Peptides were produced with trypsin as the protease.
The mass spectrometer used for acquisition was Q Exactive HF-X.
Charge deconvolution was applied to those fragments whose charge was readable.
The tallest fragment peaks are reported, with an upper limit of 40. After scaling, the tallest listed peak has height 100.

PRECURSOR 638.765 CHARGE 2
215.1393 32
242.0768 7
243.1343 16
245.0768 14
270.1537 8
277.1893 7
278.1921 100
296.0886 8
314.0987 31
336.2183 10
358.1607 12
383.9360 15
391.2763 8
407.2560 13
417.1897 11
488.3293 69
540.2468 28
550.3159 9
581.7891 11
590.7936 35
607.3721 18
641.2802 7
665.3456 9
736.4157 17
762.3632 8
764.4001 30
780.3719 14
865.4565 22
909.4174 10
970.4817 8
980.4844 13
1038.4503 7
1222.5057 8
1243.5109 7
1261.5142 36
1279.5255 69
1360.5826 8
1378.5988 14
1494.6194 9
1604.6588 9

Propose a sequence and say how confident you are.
{"S[Phospho]EDEESLAGQK[Label:2H(4)]": "99%"}

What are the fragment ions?
336.2183 [y3 +GQK[Label:2H(4)]]; 407.2560 [y4 +A]; 607.3721 [y6 +SL]; 736.4157 [y7 +E]; 865.4565 [y8 +E]; 980.4844 [y9 +D]; 314.0987 [b3-H3PO4]